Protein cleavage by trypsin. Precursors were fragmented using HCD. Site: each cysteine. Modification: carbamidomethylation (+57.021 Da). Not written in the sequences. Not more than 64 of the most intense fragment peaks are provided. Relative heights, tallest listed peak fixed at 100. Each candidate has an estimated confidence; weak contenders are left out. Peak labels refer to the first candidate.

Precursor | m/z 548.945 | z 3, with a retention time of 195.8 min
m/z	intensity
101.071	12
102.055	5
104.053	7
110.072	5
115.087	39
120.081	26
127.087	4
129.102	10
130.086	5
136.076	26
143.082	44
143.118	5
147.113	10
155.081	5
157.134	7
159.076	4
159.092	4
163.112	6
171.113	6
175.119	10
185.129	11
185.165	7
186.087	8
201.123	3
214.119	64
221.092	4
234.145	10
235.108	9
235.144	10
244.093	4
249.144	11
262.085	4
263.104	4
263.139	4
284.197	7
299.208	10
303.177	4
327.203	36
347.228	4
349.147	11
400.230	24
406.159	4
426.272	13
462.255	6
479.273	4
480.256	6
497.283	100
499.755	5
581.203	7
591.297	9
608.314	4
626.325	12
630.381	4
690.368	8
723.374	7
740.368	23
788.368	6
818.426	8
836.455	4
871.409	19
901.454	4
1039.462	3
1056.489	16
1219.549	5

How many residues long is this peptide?
15 residues long.

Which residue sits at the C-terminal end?
That is arginine (R).

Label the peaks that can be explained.
y1 = 175.119 | y3 = 303.177 | y4 = 400.230 | y5 = 497.283 | y5^2 = 249.144 | y6 = 626.325 | y7 = 740.368 | y8 = 871.409 | y10 = 1056.489 | y11 = 1219.549 | b1 = 143.082 | b2 = 214.119 | b3 = 327.203 | b4 = 426.272 | y5-17 = 480.256 | y6-18 = 608.314 | y10-17 = 1039.462 | a1 = 115.087 | a3 = 299.208 | PG-28 internal = 127.087 | PG internal = 155.081 | AL-28 internal = 157.134 | AL internal = 185.129 | GQ internal = 186.087 | YG internal = 221.092 | VY-28 internal = 235.144 | NE internal = 244.093 | VY internal = 263.139 | ALV internal = 284.197 | immonium Q = 101.071 | immonium E = 102.055 | immonium M = 104.053 | immonium Y = 136.076

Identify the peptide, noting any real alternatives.
[Carbamyl]-VALVYGQMNEPPGAR, secure

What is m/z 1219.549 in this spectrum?
The ion y11 accounts for m/z 1219.549: the last 11 residues (YGQMNEPPGAR), charge 1+.

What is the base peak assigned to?
For m/z 497.283, the assignment is y5: the last 5 residues (PPGAR), charge 1+.

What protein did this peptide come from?
ATP synthase F(1) complex subunit beta, mitochondrial (ATP5F1B, P06576), residues 265 to 279.